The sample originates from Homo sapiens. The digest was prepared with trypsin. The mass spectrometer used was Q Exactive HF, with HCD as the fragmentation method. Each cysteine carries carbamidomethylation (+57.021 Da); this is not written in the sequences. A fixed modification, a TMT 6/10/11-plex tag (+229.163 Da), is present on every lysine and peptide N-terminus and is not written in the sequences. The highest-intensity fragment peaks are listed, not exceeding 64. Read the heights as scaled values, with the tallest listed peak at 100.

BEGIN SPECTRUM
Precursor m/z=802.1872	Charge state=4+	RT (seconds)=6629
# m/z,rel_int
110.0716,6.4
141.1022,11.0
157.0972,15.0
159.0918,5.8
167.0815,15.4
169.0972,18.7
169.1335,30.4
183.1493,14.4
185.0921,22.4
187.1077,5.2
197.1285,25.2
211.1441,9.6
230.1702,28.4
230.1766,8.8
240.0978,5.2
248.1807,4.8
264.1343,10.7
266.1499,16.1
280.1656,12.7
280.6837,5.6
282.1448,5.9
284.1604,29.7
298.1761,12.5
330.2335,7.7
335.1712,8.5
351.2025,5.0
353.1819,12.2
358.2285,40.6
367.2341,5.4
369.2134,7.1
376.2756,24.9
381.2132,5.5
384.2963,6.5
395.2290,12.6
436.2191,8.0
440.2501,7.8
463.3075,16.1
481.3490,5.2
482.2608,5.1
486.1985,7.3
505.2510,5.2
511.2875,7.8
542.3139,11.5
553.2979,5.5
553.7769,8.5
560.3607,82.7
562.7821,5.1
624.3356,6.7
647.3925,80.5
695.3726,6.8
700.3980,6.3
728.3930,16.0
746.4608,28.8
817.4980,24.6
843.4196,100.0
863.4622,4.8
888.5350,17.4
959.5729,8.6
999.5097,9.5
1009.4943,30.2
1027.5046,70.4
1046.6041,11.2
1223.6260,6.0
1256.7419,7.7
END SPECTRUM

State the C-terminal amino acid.
Lysine, symbol K.

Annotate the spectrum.
int(PA-CO) = 141.1022, int(PS-CO) = 157.0972, W immonium = 159.0918, int(PS-H2O) = 167.0815, int(PA) = 169.0972, int(PV-CO) = 169.1335, int(PL-CO) = 183.1493, int(PS) = 185.0921, int(VS) = 187.1077, int(PV) = 197.1285, int(PL) = 211.1441, whole tag = 230.1702, int(PSP-H2O) = 264.1343, int(PAP) = 266.1499, int(TVP-H2O) = 280.1656, y3++ = 280.6837, int(PSP) = 282.1448, int(SPV) = 284.1604, int(TVP) = 298.1761, a1 = 330.2335, int(PAPS) = 353.1819, b1 = 358.2285, int(TVPA) = 369.2134, y1 = 376.2756, int(PSPV) = 381.2132, int(PSPL) = 395.2290, int(PLSAA) = 440.2501, y2 = 463.3075, int(PSPLS) = 482.2608, int(PSWD) = 486.1985, int(PLSAAA) = 511.2875, b3 = 542.3139, int(PSPLSA) = 553.2979, y3 = 560.3607, y4 = 647.3925, a4 = 700.3980, b4 = 728.3930, y5 = 746.4608, y6 = 817.4980, b5 = 843.4196, y7 = 888.5350, y8 = 959.5729, a7 = 999.5097, b7-H2O = 1009.4943, b7 = 1027.5046, y9 = 1046.6041, b9 = 1223.6260, y11 = 1256.7419

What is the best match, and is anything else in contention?
QPSWDPSPVSSTVPAPSPLSAAAVSPSK (0.99)

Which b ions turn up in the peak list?
b1, b3, b4, b5, b7 and b9.

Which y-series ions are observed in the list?
y1, y2, y3, y4, y5, y6, y7, y8, y9 and y11.

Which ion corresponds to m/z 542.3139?
m/z 542.3139, ion b3, the first 3 residues (QPS), charge 1+.